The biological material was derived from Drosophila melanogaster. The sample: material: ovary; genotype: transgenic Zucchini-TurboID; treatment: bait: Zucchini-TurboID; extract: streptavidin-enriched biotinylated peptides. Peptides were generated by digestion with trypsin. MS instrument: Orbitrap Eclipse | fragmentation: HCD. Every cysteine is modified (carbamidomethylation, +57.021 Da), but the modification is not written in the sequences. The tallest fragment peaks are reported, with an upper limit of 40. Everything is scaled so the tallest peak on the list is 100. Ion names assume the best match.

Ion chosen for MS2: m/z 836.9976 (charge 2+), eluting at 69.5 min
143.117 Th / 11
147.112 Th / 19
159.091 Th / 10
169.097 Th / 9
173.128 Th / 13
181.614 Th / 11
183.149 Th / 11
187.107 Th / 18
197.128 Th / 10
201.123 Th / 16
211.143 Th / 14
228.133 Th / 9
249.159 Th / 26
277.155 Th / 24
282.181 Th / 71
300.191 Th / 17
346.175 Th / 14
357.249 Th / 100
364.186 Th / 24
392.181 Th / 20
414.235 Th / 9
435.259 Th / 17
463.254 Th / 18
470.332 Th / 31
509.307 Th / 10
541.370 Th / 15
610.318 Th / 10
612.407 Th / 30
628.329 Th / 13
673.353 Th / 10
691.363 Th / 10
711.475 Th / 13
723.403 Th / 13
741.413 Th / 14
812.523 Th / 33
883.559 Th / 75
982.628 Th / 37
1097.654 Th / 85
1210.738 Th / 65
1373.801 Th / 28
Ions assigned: 147.112 -> y1; 357.249 -> y3; 470.332 -> y4; 541.370 -> y5; 612.407 -> y6; 711.475 -> y7; 812.523 -> y8; 883.559 -> y9; 982.628 -> y10; 1097.654 -> y11; 1210.738 -> y12; 1373.801 -> y13; 187.107 -> b2; 300.191 -> b3; 463.254 -> b4; 691.363 -> b6; 169.097 -> b2-H2O; 282.181 -> b3-H2O; 673.353 -> b6-H2O; 435.259 -> a4; 173.128 -> internal SL-CO; 183.149 -> internal LP-CO; 201.123 -> internal SL; 211.143 -> internal LP; 249.159 -> internal LY-CO; 277.155 -> internal LY; 346.175 -> internal SLY-H2O; 364.186 -> internal SLY; 392.181 -> internal YLD
Suggested sequence: VSLYLDVATVAALPLK
Certainty: firm, 99%
Mods: none | Elemental formula: C79H133N17O22 | Precursor error: -0.3 ppm | Intensity explained: 88% | Bond coverage: 13 of 15 | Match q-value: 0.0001 | Protein's organism: Drosophila melanogaster | Observed mass: 1671.981 Da | Order not shown by the fragments: V1-S2, P14-L15